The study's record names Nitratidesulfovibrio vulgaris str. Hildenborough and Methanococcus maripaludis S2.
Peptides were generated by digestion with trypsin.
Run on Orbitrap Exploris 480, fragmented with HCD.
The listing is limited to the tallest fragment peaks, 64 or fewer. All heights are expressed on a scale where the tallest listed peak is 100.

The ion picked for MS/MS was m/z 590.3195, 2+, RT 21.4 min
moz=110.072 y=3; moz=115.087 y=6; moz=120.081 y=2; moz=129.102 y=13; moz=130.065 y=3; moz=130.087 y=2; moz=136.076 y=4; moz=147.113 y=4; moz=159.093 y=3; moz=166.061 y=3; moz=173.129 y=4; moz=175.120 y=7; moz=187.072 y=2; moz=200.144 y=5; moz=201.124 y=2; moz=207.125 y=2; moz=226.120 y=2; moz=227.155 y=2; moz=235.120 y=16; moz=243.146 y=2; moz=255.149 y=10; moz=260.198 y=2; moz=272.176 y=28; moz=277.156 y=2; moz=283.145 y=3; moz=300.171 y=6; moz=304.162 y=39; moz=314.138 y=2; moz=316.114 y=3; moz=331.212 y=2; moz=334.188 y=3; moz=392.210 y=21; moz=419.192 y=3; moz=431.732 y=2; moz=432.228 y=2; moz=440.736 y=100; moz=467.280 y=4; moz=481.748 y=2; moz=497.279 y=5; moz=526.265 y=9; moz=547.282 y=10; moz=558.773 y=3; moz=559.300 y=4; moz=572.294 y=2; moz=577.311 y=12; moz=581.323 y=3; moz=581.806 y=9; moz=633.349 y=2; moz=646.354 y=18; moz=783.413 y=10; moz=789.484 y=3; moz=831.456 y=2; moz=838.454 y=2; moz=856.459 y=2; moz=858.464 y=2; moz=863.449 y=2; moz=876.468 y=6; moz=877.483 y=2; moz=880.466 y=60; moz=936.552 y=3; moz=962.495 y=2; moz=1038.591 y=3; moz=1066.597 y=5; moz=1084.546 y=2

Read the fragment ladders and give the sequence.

The precursor ion at m/z 590.3195 carries charge 2+, so its neutral mass is 1178.624 Da.

The y ions, taken from the C-terminus, build up from water plus a proton (19.018):
y1 175.120: +156.102 = R
y2 304.162: +129.042 = E
y3 419.192: +115.030 = D
y4 547.282: +128.090 = K
y5 646.354: +99.072 = V
y6 783.413: +137.059 = H
y7 880.466: +97.053 = P
From the last y ion to the intact peptide (MH+): 299.17 = perhaps L/I + W (order unknown)

Beginning at a proton (1.007), read the b ions from the N-terminus:
b2 300.171: +299.164 = perhaps L/I + W (order unknown)
b? 633.349: +333.178 = a gap, left open
b? 876.468: +243.119 = perhaps D + K, or G + W, or R + S (order unknown)
Step from the final b ion to the whole peptide (MH+ - H2O): 285.15 = perhaps E + R, or V + W (order unknown)

Partial sequence: {299.164}PHVKDER.

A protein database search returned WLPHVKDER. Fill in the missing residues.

Gap 299.164 -> WL (299.163)
Its calculated mass is 1178.620 Da, and the precursor gives 1178.624.

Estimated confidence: confident, 99%
Identified fragments: 110.072: imm. H, 159.093: imm. W, 175.120: y1+, 207.125: int. PH-CO, 235.120: int. PH, 272.176: a2+, 300.171: b2+, 304.162: y2+, 334.188: int. PHV, 392.210: y6++, 419.192: y3+, 431.732: y7-H2O++, 440.736: y7++, 497.279: y8++, 547.282: y4+, 577.311: int. PHVKD, 581.806: parent-NH3++, 633.349: b5+, 646.354: y5+, 783.413: y6+, 858.464: b7-H2O+, 876.468: b7+, 880.466: y7+